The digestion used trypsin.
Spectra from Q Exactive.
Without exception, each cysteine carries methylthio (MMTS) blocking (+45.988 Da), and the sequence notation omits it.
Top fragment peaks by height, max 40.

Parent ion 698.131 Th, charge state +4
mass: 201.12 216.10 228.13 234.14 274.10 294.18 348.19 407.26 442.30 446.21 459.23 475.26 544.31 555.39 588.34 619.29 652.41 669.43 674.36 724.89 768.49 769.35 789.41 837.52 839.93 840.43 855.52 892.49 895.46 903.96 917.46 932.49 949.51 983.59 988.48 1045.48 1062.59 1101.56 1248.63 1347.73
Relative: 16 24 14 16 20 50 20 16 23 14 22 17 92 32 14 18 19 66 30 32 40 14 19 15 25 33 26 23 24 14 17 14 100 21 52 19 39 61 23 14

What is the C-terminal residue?
Lysine (K).

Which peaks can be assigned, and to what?
201.12 [int. TV], 216.10 [int. SQ], 228.13 [int. IN], 234.14 [y2], 274.10 [int. TGD], 348.19 [y3], 442.30 [b4], 475.26 [y9^2], 544.31 [y5], 555.39 [b5], 588.34 [y11^2], 652.41 [b6-NH3], 669.43 [b6], 674.36 [y13^2], 724.89 [y14^2], 768.49 [b7], 789.41 [y15^2], 837.52 [b8-H2O], 839.93 [y16^2], 840.43 [y16^2 isotope], 855.52 [b8], 892.49 [y8], 895.46 [y17-NH3^2], 903.96 [y17^2], 932.49 [y9-NH3], 949.51 [y9], 983.59 [b9], 1062.59 [y10], 1347.73 [y13]

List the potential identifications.
KLTVINVSQQTETGDLLGGYKPVNSK (99%)